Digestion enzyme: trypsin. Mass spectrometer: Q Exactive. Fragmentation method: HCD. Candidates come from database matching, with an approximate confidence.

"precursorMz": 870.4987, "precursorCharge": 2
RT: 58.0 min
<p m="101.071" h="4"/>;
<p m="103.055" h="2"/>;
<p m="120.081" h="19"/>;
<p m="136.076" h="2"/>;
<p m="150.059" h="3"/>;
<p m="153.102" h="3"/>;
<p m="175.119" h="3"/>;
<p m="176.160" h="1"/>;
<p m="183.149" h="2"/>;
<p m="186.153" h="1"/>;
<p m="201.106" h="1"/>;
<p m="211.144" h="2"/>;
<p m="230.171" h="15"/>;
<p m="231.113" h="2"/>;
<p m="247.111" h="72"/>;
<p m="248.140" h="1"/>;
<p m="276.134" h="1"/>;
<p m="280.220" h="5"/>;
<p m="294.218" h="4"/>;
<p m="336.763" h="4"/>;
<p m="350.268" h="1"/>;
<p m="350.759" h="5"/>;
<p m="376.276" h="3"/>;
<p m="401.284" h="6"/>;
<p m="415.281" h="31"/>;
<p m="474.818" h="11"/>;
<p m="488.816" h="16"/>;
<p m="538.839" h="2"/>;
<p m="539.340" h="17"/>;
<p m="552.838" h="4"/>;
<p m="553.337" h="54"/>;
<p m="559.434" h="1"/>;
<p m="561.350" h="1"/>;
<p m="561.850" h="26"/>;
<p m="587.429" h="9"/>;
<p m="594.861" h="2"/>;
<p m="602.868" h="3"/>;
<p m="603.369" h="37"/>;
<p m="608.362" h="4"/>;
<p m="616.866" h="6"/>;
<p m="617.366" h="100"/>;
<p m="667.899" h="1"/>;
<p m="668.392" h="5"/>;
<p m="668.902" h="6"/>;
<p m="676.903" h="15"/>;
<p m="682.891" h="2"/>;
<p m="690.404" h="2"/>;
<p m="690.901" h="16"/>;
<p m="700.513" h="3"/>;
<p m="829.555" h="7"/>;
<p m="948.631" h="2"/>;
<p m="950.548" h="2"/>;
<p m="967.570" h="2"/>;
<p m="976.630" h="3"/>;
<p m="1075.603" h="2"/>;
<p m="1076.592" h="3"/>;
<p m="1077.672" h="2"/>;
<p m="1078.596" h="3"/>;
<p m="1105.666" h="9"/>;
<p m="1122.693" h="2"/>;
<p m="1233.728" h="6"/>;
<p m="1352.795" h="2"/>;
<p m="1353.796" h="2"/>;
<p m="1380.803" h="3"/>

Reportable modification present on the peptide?
Yes, it is modified: a TMT 6/10/11-plex tag on the N-terminus and a TMT 6/10/11-plex tag on K1.

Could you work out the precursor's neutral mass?
1738.983 Da, the result of (m/z minus 1.00728) times 2.

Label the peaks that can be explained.
617.366 -> b6++, 247.111 -> y2+, 553.337 -> b5++, 120.081 -> imm(F), 690.901 -> b7++, 230.171 -> whole tag, 1105.666 -> b5+, 587.429 -> b1+, 829.555 -> b3+, 1233.728 -> b6+, 101.071 -> imm(Q), 608.362 -> b6-H2O++, 700.513 -> b2+, 976.630 -> b4+, 1380.803 -> b7+, 150.059 -> y1+, 183.149 -> int LP-CO, 211.144 -> int LP, 1353.796 -> a7+ 13C, 1352.795 -> a7+, 1077.672 -> a5+, 948.631 -> a4+, 248.140 -> int QF-CO, 276.134 -> int QF, 559.434 -> a1+

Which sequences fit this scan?
(+229.16)-K(+229.16)IEFEQFLPM (prob. 99%)